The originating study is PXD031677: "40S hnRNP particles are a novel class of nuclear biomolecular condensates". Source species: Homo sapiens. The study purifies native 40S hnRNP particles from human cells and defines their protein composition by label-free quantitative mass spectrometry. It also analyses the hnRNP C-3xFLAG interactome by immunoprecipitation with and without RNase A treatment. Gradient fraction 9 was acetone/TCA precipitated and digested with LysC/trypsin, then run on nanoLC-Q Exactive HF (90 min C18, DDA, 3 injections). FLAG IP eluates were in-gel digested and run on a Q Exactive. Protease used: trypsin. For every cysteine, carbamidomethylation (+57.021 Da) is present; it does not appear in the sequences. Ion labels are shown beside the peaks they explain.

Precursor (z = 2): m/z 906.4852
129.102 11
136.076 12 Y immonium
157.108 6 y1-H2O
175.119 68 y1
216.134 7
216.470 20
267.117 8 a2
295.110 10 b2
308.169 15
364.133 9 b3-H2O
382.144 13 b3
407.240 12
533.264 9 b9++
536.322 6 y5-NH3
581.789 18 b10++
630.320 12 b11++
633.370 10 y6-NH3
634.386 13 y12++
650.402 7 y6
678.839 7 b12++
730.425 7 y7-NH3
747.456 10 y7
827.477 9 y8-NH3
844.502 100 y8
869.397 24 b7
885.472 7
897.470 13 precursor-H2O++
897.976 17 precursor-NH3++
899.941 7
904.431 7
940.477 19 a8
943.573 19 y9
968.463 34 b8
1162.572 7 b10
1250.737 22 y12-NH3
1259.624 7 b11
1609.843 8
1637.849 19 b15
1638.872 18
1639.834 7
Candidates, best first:
* MYSYPARVPPPPPIAR 99%
PTMs: none; Precursor error: +0.3 ppm; Protein: Heterogeneous nuclear ribonucleoproteins C1/C2 (HNRNPC, P07910); Protein's organism: Homo sapiens; Order taken from the database: M1-Y2, P5-R7, P13-A15